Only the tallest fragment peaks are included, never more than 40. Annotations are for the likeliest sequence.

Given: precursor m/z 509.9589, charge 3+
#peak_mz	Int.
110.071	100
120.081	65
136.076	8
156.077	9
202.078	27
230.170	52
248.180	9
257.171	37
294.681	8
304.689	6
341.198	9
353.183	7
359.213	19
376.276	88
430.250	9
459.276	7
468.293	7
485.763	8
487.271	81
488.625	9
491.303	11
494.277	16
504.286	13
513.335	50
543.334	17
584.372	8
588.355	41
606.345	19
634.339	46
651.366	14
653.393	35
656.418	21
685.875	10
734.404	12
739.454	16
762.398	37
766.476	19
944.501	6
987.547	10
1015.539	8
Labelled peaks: 110.071 imm(H), 376.276 y1, 487.271 b2, 120.081 imm(F), 230.170 intact tag, 513.335 y2, 634.339 b3, 762.398 b4, 257.171 y2++, 653.393 y4, 766.476 y5, 359.213 b1, 606.345 a3, 504.286 precursor-NH3+++, 734.404 a4, 987.547 a7, 584.372 y3, 1015.539 b7, 459.276 a2, 944.501 b6
Likeliest peptide: [TMT6plex]-EQFQLS[Dehydrated]AHK[TMT6plex], strong, 90%
Modifications: a TMT 6/10/11-plex tag on the N-terminus, dehydration on S6 and a TMT 6/10/11-plex tag on K9 | Calculated mass: 1526.8611 Da | Precursor mass error: -4.1 ppm | Cleavages seen: 8 of 8 | Measured neutral mass: 1526.855 Da | Residues whose order the peaks leave open: none

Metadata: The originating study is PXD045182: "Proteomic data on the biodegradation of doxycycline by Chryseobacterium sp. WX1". Sample origin: Chryseobacterium sp. P567. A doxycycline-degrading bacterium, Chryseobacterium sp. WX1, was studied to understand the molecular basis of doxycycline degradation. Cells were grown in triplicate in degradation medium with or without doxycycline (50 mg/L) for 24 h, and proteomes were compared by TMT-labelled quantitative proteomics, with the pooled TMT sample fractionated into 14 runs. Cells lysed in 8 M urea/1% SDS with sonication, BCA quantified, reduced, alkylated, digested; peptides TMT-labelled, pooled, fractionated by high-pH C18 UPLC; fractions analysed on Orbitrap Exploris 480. Experimental condition: strain: WX1; material: cells; time: 24 h; medium: doxycycline degradation medium. Protease: trypsin. Acquisition details: instrument Orbitrap Exploris 480, fragmentation HCD.